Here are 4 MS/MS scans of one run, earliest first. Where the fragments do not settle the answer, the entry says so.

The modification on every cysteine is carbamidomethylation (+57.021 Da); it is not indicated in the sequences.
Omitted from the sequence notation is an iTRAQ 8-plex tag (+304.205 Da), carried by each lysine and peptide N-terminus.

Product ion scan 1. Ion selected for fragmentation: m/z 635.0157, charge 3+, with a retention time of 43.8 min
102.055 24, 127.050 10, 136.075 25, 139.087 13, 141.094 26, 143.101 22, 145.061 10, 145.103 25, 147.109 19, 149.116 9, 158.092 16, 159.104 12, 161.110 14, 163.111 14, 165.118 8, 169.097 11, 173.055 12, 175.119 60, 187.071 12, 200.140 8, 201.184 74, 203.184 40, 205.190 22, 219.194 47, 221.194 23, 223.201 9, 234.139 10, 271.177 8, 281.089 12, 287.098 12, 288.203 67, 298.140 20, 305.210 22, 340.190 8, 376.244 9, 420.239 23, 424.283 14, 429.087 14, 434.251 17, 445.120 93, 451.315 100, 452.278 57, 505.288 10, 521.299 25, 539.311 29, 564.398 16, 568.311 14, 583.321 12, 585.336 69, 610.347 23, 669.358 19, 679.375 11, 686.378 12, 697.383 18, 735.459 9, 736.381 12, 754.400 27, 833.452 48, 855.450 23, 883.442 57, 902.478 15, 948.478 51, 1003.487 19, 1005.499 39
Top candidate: FSASGELGN(deam)GNIK [probable, 85%]
Elemental formula: C69[13C]14H135N21[15N]2O27 | Bonds covered: 9 of 12 | Protein match: Proliferating cell nuclear antigen (Pcna, P04961) | Location: 169-181 | Measured neutral mass: 1902.025 Da
Fragment ions:
102.055 24 [imm E], 127.050 10 [?], 136.075 25 [?], 139.087 13 [?], 141.094 26 [?], 143.101 22 [?], 145.061 10 [?], 145.103 25 [?], 147.109 19 [?], 149.116 9 [?], 158.092 16 [?], 159.104 12 [?], 161.110 14 [?], 163.111 14 [?], 165.118 8 [?], 169.097 11 [?], 173.055 12 [?], 175.119 60 [?], 187.071 12 [?], 200.140 8 [?], 201.184 74 [?], 203.184 40 [?], 205.190 22 [?], 219.194 47 [?], 221.194 23 [?], 223.201 9 [?], 234.139 10 [?], 271.177 8 [?], 281.089 12 [?], 287.098 12 [internal N(deam)GN], 288.203 67 [?], 298.140 20 [?], 305.210 22 [tag ion], 340.190 8 [?], 376.244 9 [?], 420.239 23 [?], 424.283 14 [a1], 429.087 14 [?], 434.251 17 [?], 445.120 93 [?], 451.315 100 [y1], 452.278 57 [b1], 505.288 10 [?], 521.299 25 [b2-H2O], 539.311 29 [b2], 564.398 16 [y2], 568.311 14 [?], 583.321 12 [?], 585.336 69 [?], 610.347 23 [b3], 669.358 19 [?], 679.375 11 [?], 686.378 12 [?], 697.383 18 [b4], 735.459 9 [y4], 736.381 12 [?], 754.400 27 [b5], 833.452 48 [?], 855.450 23 [a6], 883.442 57 [b6], 902.478 15 [?], 948.478 51 [?], 1003.487 19 [?], 1005.499 39 [?]

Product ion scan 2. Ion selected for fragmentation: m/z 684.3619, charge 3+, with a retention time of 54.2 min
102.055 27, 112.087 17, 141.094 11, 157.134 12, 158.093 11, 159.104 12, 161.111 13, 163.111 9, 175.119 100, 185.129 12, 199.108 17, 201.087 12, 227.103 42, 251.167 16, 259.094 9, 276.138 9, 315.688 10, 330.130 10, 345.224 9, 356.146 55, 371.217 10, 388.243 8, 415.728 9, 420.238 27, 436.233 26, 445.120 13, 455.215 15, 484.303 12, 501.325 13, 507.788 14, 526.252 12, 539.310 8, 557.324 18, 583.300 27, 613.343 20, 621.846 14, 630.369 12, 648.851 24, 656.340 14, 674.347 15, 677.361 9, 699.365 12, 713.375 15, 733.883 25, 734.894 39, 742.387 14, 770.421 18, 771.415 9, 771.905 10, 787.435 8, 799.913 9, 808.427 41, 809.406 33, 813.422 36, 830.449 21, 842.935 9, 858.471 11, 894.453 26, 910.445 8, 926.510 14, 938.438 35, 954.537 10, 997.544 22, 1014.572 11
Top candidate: none found
Measured neutral mass: 2050.064 Da

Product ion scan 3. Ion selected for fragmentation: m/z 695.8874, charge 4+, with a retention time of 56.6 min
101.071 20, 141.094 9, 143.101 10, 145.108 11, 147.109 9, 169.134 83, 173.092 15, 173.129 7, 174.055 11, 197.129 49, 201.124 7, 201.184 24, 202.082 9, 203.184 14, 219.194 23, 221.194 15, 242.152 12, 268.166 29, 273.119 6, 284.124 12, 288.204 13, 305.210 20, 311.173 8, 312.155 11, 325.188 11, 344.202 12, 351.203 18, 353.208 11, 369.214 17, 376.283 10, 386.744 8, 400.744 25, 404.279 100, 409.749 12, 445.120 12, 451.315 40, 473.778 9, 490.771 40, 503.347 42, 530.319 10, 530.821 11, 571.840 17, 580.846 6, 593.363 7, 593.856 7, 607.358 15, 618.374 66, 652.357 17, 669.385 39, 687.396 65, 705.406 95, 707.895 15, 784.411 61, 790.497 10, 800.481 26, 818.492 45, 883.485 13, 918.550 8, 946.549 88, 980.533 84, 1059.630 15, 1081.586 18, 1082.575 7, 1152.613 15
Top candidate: VVDSLQLTASNPVATPVDW(diox)K [probable, 90%]
Elemental formula: C110[13C]14H202N30[15N]2O39 | Bonds covered: 14 of 19 | Protein match: Peroxiredoxin-6 (Prdx6, O35244) | Location: 163-182 | Measured neutral mass: 2779.520 Da
Fragment ions:
101.071 20 [imm Q], 141.094 9 [?], 143.101 10 [?], 145.108 11 [?], 147.109 9 [?], 169.134 83 [internal PV-CO], 173.092 15 [internal TA], 173.129 7 [internal SL-CO], 174.055 11 [?], 197.129 49 [internal PV], 201.124 7 [internal SL], 201.184 24 [?], 202.082 9 [internal SN], 203.184 14 [?], 219.194 23 [?], 221.194 15 [?], 242.152 12 [internal LQ], 268.166 29 [internal PVA], 273.119 6 [internal ASN], 284.124 12 [?], 288.204 13 [?], 305.210 20 [tag ion], 311.173 8 [internal NPV], 312.155 11 [internal PVD], 325.188 11 [?], 344.202 12 [?], 351.203 18 [?], 353.208 11 [?], 369.214 17 [internal PVAT], 376.283 10 [a1], 386.744 8 [?], 400.744 25 [?], 404.279 100 [b1], 409.749 12 [?], 445.120 12 [?], 451.315 40 [y1], 473.778 9 [?], 490.771 40 [y5^2], 503.347 42 [b2], 530.319 10 [?], 530.821 11 [?], 571.840 17 [?], 580.846 6 [?], 593.363 7 [?], 593.856 7 [?], 607.358 15 [?], 618.374 66 [b3], 652.357 17 [y2-NH3], 669.385 39 [y2], 687.396 65 [b4-H2O], 705.406 95 [b4], 707.895 15 [?], 784.411 61 [y3], 790.497 10 [a5], 800.481 26 [b5-H2O], 818.492 45 [b5], 883.485 13 [y4], 918.550 8 [a6], 946.549 88 [b6], 980.533 84 [y5], 1059.630 15 [b7], 1081.586 18 [y6], 1082.575 7 [y6 M+1], 1152.613 15 [y7]

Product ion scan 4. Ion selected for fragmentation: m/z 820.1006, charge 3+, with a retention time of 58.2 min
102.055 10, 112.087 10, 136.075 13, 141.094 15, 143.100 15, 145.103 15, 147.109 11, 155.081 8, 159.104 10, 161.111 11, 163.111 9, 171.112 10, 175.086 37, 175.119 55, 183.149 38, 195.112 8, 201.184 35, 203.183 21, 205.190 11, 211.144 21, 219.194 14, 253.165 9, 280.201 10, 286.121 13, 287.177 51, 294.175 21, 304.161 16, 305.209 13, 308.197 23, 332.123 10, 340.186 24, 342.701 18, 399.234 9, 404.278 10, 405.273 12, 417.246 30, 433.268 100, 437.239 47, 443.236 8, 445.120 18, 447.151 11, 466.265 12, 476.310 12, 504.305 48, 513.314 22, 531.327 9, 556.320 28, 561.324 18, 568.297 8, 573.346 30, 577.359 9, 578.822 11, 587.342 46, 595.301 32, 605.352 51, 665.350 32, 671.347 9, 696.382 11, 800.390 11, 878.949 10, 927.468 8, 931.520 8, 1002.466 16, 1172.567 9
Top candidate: QATPPIELDAVW(ox)EDIRER [possible, 40%]
Measured neutral mass: 2457.280 Da
Fragment ions:
102.055 10 [imm E], 112.087 10 [imm R-NH3], 136.075 13 [?], 141.094 15 [?], 143.100 15 [?], 145.103 15 [?], 147.109 11 [?], 155.081 8 [?], 159.104 10 [?], 161.111 11 [?], 163.111 9 [?], 171.112 10 [internal AV], 175.086 37 [?], 175.119 55 [y1], 183.149 38 [internal PI-CO], 195.112 8 [internal PP], 201.184 35 [?], 203.183 21 [?], 205.190 11 [?], 211.144 21 [internal PI], 219.194 14 [?], 253.165 9 [?], 280.201 10 [?], 286.121 13 [?], 287.177 51 [y4^2], 294.175 21 [?], 304.161 16 [y2], 305.209 13 [tag ion], 308.197 23 [internal PPI], 332.123 10 [internal W(ox)E], 340.186 24 [internal PIE], 342.701 18 [?], 399.234 9 [internal IRE], 404.278 10 [?], 405.273 12 [a1], 417.246 30 [?], 433.268 100 [b1], 437.239 47 [internal PPIE], 443.236 8 [y3-NH3], 445.120 18 [?], 447.151 11 [internal W(ox)ED], 466.265 12 [?], 476.310 12 [a2], 504.305 48 [b2], 513.314 22 [?], 531.327 9 [?], 556.320 28 [y4-NH3], 561.324 18 [?], 568.297 8 [internal PIELD], 573.346 30 [y4], 577.359 9 [a3], 578.822 11 [?], 587.342 46 [b3-H2O], 595.301 32 [y9^2], 605.352 51 [b3], 665.350 32 [internal PPIELD], 671.347 9 [y5-NH3], 696.382 11 [?], 800.390 11 [y6-NH3], 878.949 10 [y14^2], 927.468 8 [y15^2], 931.520 8 [?], 1002.466 16 [y7-NH3], 1172.567 9 [y9-NH3]

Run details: organism=Rattus rattus. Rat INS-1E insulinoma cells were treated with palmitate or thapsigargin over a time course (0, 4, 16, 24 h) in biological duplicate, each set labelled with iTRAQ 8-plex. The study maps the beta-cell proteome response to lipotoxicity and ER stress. Recorded for this sample: material: INS-1E insulinoma cells; strain: INS-1E. Proteolytic enzyme: trypsin. The peptide ions were fragmented by HCD; the mass spectrometer was LTQ Orbitrap Velos.